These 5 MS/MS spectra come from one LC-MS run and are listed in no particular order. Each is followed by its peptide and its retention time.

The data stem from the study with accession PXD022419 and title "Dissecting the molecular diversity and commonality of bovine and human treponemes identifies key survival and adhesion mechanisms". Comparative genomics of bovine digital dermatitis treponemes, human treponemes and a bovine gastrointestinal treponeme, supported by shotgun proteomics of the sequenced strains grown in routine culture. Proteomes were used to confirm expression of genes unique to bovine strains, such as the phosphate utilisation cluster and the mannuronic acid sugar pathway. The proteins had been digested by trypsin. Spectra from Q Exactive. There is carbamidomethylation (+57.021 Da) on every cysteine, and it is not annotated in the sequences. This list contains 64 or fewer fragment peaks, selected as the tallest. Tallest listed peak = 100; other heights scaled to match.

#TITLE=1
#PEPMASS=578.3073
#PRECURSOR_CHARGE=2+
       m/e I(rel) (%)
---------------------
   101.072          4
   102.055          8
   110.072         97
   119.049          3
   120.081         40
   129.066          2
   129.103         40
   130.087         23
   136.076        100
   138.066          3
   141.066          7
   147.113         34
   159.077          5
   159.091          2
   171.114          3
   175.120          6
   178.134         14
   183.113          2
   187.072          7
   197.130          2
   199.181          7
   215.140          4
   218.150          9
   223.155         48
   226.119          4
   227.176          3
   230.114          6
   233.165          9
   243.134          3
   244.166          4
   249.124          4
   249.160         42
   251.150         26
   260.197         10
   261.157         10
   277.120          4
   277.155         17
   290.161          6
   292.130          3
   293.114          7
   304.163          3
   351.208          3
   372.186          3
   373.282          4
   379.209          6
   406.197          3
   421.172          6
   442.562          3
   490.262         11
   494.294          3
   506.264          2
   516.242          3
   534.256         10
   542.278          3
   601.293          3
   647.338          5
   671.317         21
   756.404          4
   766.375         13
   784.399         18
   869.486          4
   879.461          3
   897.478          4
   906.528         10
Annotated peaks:
  101.072 imm. Q
  102.055 imm. E
  120.081 imm. F
  129.103 y1-18
  130.087 y1-17
  136.076 imm. Y
  147.113 y1
  249.160 a2
  261.157 y2
  277.155 b2
  372.186 y3-17
  490.262 y4
  601.293 y5-18
  766.375 y6
  879.461 y7
Call: YLLFETQNK, good, 95%
Further peaks fit a co-eluting peptide: HLGAYELLLK (2+, m/z 578.84): b2 251.150, y2 260.197, y3 373.282, b4 379.209, b6 671.317, b7 784.399, y8 906.528
RT: 49.4 min

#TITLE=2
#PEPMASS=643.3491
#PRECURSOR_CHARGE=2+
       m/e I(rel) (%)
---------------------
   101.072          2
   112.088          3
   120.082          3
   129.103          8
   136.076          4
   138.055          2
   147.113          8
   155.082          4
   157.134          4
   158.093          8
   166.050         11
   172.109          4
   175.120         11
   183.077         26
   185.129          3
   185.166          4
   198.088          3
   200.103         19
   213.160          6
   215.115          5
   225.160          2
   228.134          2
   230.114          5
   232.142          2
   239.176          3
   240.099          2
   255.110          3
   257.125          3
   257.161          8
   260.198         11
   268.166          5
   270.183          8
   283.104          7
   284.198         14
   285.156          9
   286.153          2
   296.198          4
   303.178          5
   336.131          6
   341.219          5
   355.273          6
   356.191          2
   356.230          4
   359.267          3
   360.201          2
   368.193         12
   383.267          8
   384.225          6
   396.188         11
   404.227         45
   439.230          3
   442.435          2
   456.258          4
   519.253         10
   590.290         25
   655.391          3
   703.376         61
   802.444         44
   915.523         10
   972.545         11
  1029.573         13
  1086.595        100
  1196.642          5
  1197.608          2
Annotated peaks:
  101.072 imm. Q
  112.088 imm. R-17
  157.134 LA-28 internal
  158.093 y1-17
  172.109 a2
  175.120 y1
  183.077 b2-17
  185.129 LA internal
  185.166 LV-28 internal
  200.103 b2
  213.160 LV internal
  215.115 y2-17
  228.134 GGL internal
  230.114 TAG internal
  232.142 y2
  240.099 b3-17
  257.125 b3
  270.183 GLV internal
  284.198 VLA internal
  285.156 GGGL internal
  286.153 y3-17
  303.178 y3
  383.267 GLVL internal
  404.227 y4
  519.253 y5
  590.290 y6
  703.376 y7
  802.444 y8
  915.523 y9
  972.545 y10
  1029.573 y11
  1086.595 y12
  1196.642 y13-18
Call: AQGGGLVLADTAGR, firm, 98%
RT: 38.4 min

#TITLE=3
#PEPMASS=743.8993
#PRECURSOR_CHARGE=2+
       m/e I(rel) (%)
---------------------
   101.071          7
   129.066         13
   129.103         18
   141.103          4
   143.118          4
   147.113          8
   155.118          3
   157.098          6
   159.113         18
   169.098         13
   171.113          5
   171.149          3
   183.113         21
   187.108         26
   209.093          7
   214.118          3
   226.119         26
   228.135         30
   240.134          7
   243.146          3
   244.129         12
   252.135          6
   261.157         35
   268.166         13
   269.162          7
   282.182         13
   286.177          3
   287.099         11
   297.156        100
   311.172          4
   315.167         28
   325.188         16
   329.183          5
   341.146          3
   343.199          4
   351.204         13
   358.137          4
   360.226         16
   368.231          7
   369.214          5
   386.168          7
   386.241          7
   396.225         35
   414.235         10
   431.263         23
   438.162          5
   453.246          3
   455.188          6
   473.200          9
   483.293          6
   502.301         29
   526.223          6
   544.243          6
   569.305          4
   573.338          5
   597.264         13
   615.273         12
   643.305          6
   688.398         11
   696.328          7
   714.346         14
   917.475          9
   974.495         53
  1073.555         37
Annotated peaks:
  101.071 a2
  129.066 b2
  129.103 y1-18
  143.118 AV-28 internal
  147.113 y1
  157.098 VG internal
  159.113 VS-28 internal
  169.098 VS-18 internal
  171.113 AV internal
  187.108 VS internal
  214.118 VN internal
  228.135 b3
  243.146 y2-18
  244.129 y2-17
  261.157 y2
  268.166 VSV-18 internal
  286.177 VSV internal
  287.099 GGGD internal
  297.156 b4-18
  315.167 b4
  329.183 SVAA internal
  343.199 y3-17
  360.226 y3
  386.241 a5
  396.225 b5-18
  414.235 b5
  431.263 y4
  502.301 y5
  688.398 y7
  917.475 y10
  974.495 y11
  1073.555 y12
Call: GAVSVVGGGDSVAAVNK, firm, 99%
RT: 36.6 min

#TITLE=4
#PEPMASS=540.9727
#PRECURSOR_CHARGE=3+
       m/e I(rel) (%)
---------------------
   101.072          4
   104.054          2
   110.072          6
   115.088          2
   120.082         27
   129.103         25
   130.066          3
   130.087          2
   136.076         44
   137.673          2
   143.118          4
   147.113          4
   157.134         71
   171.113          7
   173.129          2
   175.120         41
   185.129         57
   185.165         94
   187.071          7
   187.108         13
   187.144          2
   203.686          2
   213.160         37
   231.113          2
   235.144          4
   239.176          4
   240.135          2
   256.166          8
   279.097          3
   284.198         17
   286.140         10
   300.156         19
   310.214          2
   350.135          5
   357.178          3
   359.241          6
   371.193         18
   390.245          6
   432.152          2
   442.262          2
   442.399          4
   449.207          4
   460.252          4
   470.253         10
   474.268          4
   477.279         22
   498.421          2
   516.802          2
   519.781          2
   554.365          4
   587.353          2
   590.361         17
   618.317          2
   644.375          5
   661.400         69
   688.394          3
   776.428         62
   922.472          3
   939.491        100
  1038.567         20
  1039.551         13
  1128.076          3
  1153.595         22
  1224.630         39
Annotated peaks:
  136.076 imm. Y
  143.118 VA-28 internal
  157.134 AL-28 internal
  171.113 VA internal
  175.120 y1
  185.129 AL internal
  185.165 a2
  187.071 AD internal
  213.160 b2
  256.166 ALA internal
  279.097 YD internal
  284.198 b3
  286.140 ADV internal
  300.156 LAD internal
  350.135 YDA internal
  371.193 ALAD internal
  390.245 y3
  449.207 ADVY internal
  460.252 y4-17
  470.253 y8^2
  477.279 y4
  519.781 y9^2
  590.361 y5
  644.375 y6-17
  661.400 y6
  776.428 y7
  922.472 y8-17
  939.491 y8
  1038.567 y9
  1153.595 y10
  1224.630 y11
Call: IVALADVYDALSSKR, firm, 99%
RT: 61.3 min

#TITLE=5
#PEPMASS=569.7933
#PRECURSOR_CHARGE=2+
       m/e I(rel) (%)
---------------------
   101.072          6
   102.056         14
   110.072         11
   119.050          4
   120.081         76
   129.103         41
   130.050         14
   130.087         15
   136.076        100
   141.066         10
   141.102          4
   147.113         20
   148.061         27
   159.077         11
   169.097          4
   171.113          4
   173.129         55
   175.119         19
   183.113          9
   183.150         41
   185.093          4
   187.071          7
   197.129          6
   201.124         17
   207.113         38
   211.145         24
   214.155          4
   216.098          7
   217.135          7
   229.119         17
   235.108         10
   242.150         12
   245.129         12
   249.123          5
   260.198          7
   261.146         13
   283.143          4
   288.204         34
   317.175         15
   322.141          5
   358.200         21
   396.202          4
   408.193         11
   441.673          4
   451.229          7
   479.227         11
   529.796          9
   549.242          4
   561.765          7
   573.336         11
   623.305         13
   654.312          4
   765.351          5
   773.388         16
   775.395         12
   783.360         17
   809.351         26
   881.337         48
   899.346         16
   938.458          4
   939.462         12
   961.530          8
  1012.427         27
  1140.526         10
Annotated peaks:
  136.076 imm. Y
  173.129 a2
  175.119 y1
  183.113 b2-18
  201.124 b2
  288.204 y2
  573.336 y5
  775.395 y7
  938.458 y8
Call: SLYSDIGDLR, firm, 99%
RT: 53.0 min